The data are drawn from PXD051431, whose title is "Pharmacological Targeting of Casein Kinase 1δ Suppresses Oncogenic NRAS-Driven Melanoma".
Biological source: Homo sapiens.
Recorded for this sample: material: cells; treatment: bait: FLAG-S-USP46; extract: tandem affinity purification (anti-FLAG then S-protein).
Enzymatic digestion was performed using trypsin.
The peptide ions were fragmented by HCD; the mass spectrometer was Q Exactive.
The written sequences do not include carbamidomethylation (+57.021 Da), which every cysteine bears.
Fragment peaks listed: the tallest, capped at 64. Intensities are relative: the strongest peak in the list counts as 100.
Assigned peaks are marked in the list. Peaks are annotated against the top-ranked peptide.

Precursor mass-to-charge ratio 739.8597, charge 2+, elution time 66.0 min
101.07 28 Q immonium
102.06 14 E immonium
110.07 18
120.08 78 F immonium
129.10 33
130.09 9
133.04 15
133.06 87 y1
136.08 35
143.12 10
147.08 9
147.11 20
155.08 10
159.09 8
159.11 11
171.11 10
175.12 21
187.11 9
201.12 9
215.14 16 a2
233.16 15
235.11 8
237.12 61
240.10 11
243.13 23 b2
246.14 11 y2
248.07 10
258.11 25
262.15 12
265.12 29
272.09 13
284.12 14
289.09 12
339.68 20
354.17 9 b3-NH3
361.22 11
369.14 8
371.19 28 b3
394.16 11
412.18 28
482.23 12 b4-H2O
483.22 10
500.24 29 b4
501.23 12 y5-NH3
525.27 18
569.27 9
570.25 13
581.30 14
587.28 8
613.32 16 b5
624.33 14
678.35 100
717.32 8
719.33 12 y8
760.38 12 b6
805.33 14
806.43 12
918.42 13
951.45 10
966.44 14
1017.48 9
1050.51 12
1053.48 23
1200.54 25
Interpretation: LEQELFSGGNTGIN [0.99]
Mods: none
Error: -0.0 ppm
Explained intensity: 32%
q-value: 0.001
Specificity: one end was not made by the enzyme
Order not shown by the fragments: L1-E2, S7-G12